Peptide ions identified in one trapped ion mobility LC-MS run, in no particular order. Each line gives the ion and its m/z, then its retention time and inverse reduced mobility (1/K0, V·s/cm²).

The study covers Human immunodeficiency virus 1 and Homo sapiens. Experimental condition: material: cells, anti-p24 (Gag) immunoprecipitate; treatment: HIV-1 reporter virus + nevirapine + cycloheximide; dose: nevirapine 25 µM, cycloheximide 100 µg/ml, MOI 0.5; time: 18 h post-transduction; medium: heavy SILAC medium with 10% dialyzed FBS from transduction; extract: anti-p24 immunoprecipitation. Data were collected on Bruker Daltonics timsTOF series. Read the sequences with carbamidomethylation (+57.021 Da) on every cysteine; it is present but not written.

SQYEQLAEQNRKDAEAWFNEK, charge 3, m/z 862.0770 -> 1/K0 1.016, RT 21.9 min
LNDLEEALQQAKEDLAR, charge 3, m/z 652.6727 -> 1/K0 0.900, RT 32.7 min
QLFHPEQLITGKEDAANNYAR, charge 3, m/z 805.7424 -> 1/K0 1.029, RT 20.7 min